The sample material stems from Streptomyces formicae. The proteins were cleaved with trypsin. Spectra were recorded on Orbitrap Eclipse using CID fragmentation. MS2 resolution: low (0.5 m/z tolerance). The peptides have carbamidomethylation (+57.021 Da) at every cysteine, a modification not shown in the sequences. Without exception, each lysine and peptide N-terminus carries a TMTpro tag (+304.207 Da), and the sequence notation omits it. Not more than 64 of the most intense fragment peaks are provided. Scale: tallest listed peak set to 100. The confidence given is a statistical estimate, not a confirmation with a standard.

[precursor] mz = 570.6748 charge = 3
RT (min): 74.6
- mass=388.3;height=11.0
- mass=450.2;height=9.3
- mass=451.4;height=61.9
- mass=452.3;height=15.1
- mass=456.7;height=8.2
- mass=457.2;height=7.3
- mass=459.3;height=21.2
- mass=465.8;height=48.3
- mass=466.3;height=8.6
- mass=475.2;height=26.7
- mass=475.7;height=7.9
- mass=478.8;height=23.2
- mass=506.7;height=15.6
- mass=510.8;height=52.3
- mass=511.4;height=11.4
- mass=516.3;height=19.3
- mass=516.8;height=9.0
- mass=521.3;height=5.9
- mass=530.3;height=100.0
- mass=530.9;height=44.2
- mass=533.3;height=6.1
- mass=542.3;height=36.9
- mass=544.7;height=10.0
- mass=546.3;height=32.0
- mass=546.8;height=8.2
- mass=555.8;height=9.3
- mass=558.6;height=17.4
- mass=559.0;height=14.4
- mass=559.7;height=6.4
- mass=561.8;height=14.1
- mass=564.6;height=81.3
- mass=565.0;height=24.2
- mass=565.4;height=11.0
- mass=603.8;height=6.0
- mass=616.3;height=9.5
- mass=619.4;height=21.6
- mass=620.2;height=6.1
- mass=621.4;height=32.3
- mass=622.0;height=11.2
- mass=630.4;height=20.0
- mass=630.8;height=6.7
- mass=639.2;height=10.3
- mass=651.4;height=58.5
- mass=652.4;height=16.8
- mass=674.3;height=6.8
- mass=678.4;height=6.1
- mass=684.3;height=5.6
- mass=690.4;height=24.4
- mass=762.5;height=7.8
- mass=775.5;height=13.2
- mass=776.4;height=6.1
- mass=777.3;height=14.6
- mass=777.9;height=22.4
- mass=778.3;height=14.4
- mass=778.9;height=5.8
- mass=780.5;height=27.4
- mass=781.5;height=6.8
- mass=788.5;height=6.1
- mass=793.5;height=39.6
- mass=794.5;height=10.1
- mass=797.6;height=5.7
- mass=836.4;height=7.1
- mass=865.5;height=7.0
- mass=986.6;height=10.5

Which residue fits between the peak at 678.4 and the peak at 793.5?
A residue mass of 115.0, that of aspartate (D), matches the observed gap of 115.1.

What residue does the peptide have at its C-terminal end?
Residue: lysine (K).

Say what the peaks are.
388.3 → b4-18^2
451.4 → y1
452.3 → y1 M+1
459.3 → y5^2
465.8 → b5^2
516.8 → y6^2
521.3 → b6-18^2
530.3 → b6^2
621.4 → b8-18^2
630.4 → b8^2
651.4 → y3
652.4 → y3 M+1
678.4 → b3
762.5 → y4-18
775.5 → b4-18
776.4 → b4-18 M+1
780.5 → y4
781.5 → y4 M+1
793.5 → b4
794.5 → b4 M+1

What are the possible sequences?
1) LFLDHESLK (99%)

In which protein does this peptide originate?
Penicillin amidase family protein (KY5_0496c, A0A291Q1Z8), residues 118 to 126.